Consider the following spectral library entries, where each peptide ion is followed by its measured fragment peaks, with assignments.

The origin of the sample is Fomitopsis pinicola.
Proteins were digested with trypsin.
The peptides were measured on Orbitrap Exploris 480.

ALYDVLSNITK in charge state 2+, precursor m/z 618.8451
120.081 310
129.102 167 y1-H2O
136.075 577 immonium Y
147.112 88 y1
157.134 398 a2
170.475 92
175.119 126
185.129 211 b2
201.123 106 internal LS
213.801 88
226.541 1000
313.168 81
562.319 163 y5
628.129 109
675.404 231 y6
774.481 127 y7
889.499 233 y8
902.519 169
1052.568 136 y9
Match confidence: secure

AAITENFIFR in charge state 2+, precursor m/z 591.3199
120.081 246 immonium F
129.102 268
136.075 125
141.102 182
143.082 199 b2
169.097 119
175.119 255 y1
199.107 85
203.826 65
226.550 1000
293.373 69
435.273 90 y3
553.318 99
563.332 80
696.379 245 y5
793.375 92
825.425 313 y6
864.420 102
926.470 953 y7
936.477 76
1002.273 83
1039.559 163 y8
Match confidence: secure

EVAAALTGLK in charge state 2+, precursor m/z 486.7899
120.081 100
129.102 224 y1-H2O
130.087 58 y1-NH3
136.076 77
143.082 159 internal AA
143.118 47 internal VA-CO
147.113 183 y1
156.102 80
171.112 42 internal VA
175.120 56
183.113 515
199.180 45
201.123 1000 a2
204.871 38
211.108 100 b2-H2O
211.561 41
214.118 100 internal AAA
226.557 697
227.102 57
229.118 152 b2
244.169 43
254.150 114
260.197 134 y2
282.145 311 b3-H2O
286.303 45
317.220 177 y3
343.201 46
344.198 43
353.182 114 b4-H2O
396.224 43
418.265 274 y4
424.218 42 b5-H2O
467.257 54
531.351 271 y5
602.385 564 y6
673.425 354 y7
711.174 46
744.461 664 y8
Match confidence: secure